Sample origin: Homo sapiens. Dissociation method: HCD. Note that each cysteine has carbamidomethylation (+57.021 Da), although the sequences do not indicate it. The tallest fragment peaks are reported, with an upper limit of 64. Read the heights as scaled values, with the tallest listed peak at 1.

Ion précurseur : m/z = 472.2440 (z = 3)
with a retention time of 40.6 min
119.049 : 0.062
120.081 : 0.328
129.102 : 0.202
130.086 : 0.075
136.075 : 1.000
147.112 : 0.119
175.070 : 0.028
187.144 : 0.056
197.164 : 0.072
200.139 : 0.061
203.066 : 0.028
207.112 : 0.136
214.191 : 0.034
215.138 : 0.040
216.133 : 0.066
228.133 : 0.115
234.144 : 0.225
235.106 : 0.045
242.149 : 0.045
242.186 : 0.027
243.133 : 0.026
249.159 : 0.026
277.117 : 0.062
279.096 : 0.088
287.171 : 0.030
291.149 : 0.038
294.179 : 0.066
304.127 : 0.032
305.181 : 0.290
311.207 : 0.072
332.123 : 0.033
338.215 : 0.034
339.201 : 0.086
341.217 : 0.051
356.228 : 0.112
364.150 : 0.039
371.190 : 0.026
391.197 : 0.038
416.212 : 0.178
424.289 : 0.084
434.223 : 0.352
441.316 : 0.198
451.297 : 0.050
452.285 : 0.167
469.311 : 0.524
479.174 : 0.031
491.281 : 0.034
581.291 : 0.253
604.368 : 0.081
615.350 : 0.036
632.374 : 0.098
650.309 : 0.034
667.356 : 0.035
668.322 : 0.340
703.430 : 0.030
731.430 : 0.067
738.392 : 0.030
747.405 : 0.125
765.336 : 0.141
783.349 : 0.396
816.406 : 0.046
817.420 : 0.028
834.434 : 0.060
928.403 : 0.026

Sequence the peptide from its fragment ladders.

The precursor sits at m/z 472.2440 with charge 3+, so the neutral mass is 1413.710 Da.

We read the y series from the C-terminus, starting from water plus a proton (19.018):
y1 147.112: +128.094 = K
y2 234.144: +87.032 = S
y3 305.181: +71.037 = A
y4 434.223: +129.042 = E
y5 581.291: +147.068 = F
y6 668.322: +87.031 = S
y7 783.349: +115.027 = D
MH+ exceeds the last y ion by 631.37, corresponding to residues left unassigned

Start at 1.007 (a proton) and follow the b series from the N-terminus:
b2 242.186: +241.179 = a gap consistent with K + L/I
b3 356.228: +114.042 = N
b4 469.311: +113.083 = L/I
b5 632.374: +163.063 = Y
b6 747.405: +115.031 = D
b7 834.434: +87.029 = S

These singly charged ions give only part of the sequence: <gap 241.179>NLYDSFEASK. L stands for leucine or isoleucine, which have the same mass.

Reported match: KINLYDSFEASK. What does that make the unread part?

241.179 = KI (calculated 241.179)
Total: 1413.714 Da calculated, 1413.710 Da from the precursor.

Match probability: 0.99
Ion assignments:
- y1, 147.112
- y2, 234.144
- y3, 305.181
- y4, 434.223
- y5, 581.291
- y5++, 291.149
- y6, 668.322
- y7, 783.349
- b2, 242.186
- b3, 356.228
- b4, 469.311
- b5, 632.374
- b6, 747.405
- b7, 834.434
- y1-H2O, 129.102
- y1-NH3, 130.086
- y2-H2O, 216.133
- y3-H2O, 287.171
- y4-H2O, 416.212
- y6-H2O, 650.309
- y7-H2O, 765.336
- y8-H2O, 928.403
- b3-H2O, 338.215
- b3-NH3, 339.201
- b4-H2O, 451.297
- b4-NH3, 452.285
- b5-NH3, 615.350
- a2, 214.191
- a4, 441.316
- DS-CO internal, 175.070
- IN-CO internal, 200.139
- DS internal, 203.066
- SF-CO internal, 207.112
- IN internal, 228.133
- SF internal, 235.106
- FE internal, 277.117
- YD internal, 279.096
- INL internal, 341.217
- SFE internal, 364.150
- NLY internal, 391.197
- DSFE internal, 479.174
- immonium F, 120.081
- immonium Y, 136.075